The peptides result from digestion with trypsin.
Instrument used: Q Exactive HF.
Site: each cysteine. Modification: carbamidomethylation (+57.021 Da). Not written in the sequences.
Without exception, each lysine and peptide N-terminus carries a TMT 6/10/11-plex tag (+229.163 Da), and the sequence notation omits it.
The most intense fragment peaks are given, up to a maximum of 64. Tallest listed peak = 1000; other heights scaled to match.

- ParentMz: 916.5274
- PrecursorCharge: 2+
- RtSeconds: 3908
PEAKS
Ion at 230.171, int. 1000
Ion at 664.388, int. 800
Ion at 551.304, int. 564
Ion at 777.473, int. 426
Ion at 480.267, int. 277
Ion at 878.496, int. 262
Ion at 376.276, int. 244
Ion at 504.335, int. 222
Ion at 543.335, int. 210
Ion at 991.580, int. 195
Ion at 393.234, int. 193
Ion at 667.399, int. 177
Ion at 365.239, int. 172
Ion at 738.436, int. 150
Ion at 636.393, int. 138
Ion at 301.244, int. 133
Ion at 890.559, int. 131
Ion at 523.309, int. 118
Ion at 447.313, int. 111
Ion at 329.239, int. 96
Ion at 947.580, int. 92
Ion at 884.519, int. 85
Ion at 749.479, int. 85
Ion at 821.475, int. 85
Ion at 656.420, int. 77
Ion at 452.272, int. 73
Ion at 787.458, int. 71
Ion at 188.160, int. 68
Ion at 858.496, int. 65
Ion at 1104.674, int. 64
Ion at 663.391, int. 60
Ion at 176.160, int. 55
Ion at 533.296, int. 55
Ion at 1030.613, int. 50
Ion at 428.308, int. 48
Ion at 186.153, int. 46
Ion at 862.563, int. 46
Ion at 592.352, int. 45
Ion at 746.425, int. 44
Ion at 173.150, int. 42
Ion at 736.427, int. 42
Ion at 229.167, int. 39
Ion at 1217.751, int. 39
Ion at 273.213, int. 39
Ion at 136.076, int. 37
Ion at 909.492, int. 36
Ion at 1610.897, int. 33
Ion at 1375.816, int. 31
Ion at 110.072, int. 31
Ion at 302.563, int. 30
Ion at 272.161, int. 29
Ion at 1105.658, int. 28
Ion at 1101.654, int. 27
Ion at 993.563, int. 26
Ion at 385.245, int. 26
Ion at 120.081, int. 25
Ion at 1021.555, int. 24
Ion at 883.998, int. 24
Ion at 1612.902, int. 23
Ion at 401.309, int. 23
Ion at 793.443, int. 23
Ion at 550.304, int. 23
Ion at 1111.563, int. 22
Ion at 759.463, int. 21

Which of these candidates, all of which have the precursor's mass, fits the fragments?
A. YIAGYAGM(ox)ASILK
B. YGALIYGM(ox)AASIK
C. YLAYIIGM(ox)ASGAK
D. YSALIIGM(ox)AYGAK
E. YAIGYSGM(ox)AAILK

Pick D, YSALIIGM(ox)AYGAK.

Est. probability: 99%
Fragment matches: intact tag at 230.17 | b4 at 664.39 | b3 at 551.30 | b5 at 777.47 | b2 at 480.27 | y7-CH4SO at 878.50 | y1 at 376.28 | y3 at 504.34 | y8-CH4SO at 991.58 | b1 at 393.23 | y4 at 667.40 | a1 at 365.24 | y5 at 738.44 | a4 at 636.39 | b6 at 890.56 | a3 at 523.31 | y2 at 447.31 | b7 at 947.58 | a5 at 749.48 | y6-CH4SO at 821.48 | a2 at 452.27 | b3-H2O at 533.30 | b8-CH4SO at 1030.61 | a6 at 862.56 | y10-CH4SO at 1217.75 | Y immonium at 136.08 | y12-CH4SO at 1375.82 | int. SAL at 272.16 | b9-CH4SO at 1101.65 | int. SALI at 385.25 | b5-H2O at 759.46
Probable second peptide in the scan: VVDLMAYM(ox)ASKE (2+, m/z 916.00): b2 at 428.31 | b3 at 543.34 | y3 at 592.35 | b4 at 656.42 | y4 at 663.39 | b5 at 787.46 | b6 at 858.50 | b7 at 1021.56